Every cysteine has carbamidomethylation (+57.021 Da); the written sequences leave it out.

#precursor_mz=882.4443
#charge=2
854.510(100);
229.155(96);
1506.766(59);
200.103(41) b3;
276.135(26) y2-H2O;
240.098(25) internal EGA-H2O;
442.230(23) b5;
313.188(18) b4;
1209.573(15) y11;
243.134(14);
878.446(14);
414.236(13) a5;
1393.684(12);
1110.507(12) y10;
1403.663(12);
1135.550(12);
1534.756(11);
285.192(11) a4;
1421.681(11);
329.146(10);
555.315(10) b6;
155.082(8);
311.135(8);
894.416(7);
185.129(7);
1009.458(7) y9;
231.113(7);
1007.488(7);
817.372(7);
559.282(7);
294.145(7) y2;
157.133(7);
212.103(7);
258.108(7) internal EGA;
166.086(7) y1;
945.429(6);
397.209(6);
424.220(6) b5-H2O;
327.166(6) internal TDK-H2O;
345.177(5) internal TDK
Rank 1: GAALEIVTDKSQEGAQF - 0.99
Modifications: none; Share of listed intensity explained: 35%; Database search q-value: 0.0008; Source protein: Eukaryotic peptide chain release factor subunit 1 (erfa-1, O16520); Neutral mass: 1762.874 Da; Residues whose order the peaks leave open: G1-A3, D9-A15

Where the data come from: The sample under study is from Caenorhabditis elegans. Experimental condition: strain: syp-4::ha(ie29); gfp::cosa-1(meIs8); genotype: HA-tagged SYP-4, GFP-tagged COSA-1; material: meiotic nuclei from germline; time: young adult (48 hours after L1); medium: peptone-enriched nematode growth medium with E. coli OP50; treatment: bait: anti-HA antibody (SYP-4::HA); extract: anti-HA immunoprecipitation, in-gel digestion. Enzyme: chymotrypsin.